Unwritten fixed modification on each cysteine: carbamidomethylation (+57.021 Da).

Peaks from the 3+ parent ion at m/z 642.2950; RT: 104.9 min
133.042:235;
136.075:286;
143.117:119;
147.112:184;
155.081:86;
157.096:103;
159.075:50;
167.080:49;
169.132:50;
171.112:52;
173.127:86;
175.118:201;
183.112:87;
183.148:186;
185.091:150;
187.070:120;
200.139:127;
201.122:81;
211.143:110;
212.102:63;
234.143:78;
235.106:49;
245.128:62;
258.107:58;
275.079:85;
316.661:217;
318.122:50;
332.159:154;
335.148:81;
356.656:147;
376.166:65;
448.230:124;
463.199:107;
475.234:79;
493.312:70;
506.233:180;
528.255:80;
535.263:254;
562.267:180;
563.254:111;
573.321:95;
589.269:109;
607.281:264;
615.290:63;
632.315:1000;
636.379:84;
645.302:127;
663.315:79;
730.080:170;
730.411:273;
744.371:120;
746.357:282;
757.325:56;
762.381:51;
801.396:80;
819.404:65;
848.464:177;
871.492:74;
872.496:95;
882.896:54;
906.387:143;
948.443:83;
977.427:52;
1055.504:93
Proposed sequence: SPFMVTVGEACNPSLCR
Reliability: confident
Alternatives: none in contention
Molecular formula: C80H129N23O26S3; Precursor error: -0.5 ppm; Bond coverage: 15 of 16; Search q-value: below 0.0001; Neutral mass: 1923.863 Da; Residues whose order the peaks leave open: S1-P2
Ions assigned: 133.04 -> imm(C(cam)) | 157.10 -> a2 | 159.08 -> GE-28 internal | 167.08 -> b2-18 | 173.13 -> VT-28 internal | 175.12 -> y1 | 183.11 -> VT-18 internal | 185.09 -> b2 | 187.07 -> GE internal | 201.12 -> VT internal | 212.10 -> NP internal | 245.13 -> PF internal | 258.11 -> GEA internal | 275.08 -> CN internal | 316.66 -> y5^2+ | 318.12 -> y2-17 | 332.16 -> b3 | 335.15 -> y2 | 376.17 -> PFM internal | 448.23 -> y3 | 463.20 -> b4 | 475.23 -> PFMV internal | 535.26 -> y4 | 562.27 -> b5 | 615.29 -> y5-17 | 632.32 -> y5 | 645.30 -> b6-18 | 663.32 -> b6 | 744.37 -> b7-18 | 746.36 -> y6 | 762.38 -> b7 | 801.40 -> b8-18 | 819.40 -> b8 | 906.39 -> y7 | 948.44 -> b9 | 977.43 -> y8

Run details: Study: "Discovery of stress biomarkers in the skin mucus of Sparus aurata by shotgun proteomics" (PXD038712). Species sampled: Sparus aurata. The proteins were cleaved with trypsin. The instrument used was Q Exactive.